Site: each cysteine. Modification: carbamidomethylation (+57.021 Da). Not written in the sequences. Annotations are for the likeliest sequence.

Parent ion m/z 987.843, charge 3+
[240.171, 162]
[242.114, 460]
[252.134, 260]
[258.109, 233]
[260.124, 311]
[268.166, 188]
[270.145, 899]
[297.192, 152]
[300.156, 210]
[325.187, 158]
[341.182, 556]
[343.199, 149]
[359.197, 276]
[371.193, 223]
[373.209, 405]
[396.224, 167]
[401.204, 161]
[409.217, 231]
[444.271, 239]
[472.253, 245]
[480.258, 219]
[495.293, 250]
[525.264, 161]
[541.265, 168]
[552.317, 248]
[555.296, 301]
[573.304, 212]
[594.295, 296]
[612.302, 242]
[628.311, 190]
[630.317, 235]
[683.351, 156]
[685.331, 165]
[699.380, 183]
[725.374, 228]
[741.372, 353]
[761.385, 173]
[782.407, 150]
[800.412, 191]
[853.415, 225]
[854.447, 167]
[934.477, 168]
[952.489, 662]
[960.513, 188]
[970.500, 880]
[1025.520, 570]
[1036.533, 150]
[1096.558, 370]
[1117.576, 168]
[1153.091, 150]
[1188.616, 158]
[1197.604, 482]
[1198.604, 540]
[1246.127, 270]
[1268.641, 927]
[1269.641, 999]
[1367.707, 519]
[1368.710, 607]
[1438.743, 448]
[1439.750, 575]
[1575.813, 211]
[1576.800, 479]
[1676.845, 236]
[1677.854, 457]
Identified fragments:
409.217  y3 +SFR
480.258  y4 +A
594.295  y5 +N
741.372  y6 +F
371.193  y6^2+
854.447  y7 +L
1025.520  y9 +GN
1096.558  y10 +A
1197.604  y11 +T
1268.641  y12 +A
1367.707  y13 +V
1438.743  y14 +A
1575.813  y15 +H
1676.845  y16 +T
952.489  y19^2+ +AGV
359.197  b4
270.145  b3-H2O
341.182  b4-H2O
1368.710  b15-H2O
1576.800  b17-H2O
242.114  int. STA-H2O
258.109  int. DAA
260.124  int. STA
300.156  int. ALD
343.199  int. AVAT
373.209  int. STAL
401.204  int. TALD
1198.604  y11 M+1
1269.641  y12 M+1
1439.750  y14 M+1
1677.854  y16 M+1
Leading candidate: VSTALDAALTDAGVTHAVATAGNLFNASFR
Reliability: confident, 99%
Close rivals: none
Elemental formula: C129H205N37O43
Intensity explained: 65%
Bonds covered: 15 of 29
Precursor neutral mass: 2960.507 Da
Order not shown by the fragments: V1-A4, L5-D11, A12-V14, G22-N23, S28-R30

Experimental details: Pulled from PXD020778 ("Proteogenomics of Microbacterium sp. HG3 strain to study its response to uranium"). Sample: Microbacterium sp. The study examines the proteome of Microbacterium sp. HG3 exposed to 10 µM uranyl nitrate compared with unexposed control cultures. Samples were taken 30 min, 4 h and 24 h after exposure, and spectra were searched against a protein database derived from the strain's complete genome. The sample: strain: HG3. Enzyme: trypsin. Note that the instrument was Q Exactive HF.